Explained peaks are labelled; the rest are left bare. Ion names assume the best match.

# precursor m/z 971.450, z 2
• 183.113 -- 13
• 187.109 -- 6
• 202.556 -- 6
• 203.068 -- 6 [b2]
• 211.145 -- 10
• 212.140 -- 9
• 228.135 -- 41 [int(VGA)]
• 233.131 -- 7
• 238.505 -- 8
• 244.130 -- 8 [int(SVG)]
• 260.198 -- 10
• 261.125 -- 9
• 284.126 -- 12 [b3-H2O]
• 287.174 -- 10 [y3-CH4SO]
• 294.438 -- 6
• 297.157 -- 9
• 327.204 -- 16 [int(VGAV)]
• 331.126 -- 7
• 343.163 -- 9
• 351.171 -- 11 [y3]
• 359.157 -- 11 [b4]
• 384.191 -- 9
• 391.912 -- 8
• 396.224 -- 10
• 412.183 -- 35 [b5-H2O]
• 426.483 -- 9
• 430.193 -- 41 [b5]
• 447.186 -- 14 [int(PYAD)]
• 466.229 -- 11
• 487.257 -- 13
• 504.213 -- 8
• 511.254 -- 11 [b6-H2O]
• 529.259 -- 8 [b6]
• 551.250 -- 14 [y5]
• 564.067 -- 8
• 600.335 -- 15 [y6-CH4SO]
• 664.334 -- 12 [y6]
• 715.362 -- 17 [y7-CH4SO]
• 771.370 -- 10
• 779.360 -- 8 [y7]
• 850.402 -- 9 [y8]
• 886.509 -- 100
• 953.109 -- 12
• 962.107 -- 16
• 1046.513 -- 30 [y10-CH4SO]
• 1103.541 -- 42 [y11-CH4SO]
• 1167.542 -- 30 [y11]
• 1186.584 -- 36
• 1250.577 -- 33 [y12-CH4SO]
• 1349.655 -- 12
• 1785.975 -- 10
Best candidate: DSVGAVVM(ox)GPYADLAEGM(ox)K
Certainty: confident
Mods: oxidation on M8 and oxidation on M18
Elemental formula: C82H132N20O30S2
Theoretical neutral mass: 1940.8860 Da
Bonds covered: 10 of 18
Order not fixed by the main ion series: D1-S2, V3-G4, V7-M8, G9-Y11, A15-E16, G17-K19

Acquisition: Experimental condition: organism: Escherichia coli prey with Bdellovibrio bacteriovorus predator; strain: B. bacteriovorus HD100 Δbd0875 on E. coli S17-1; material: empty bdelloplasts enriched by Percoll gradient; genotype: predator deletion of bd0875 (MIDAS adhesin). Digestion protease: trypsin. The peptide ions were fragmented by HCD; the mass spectrometer was Q Exactive.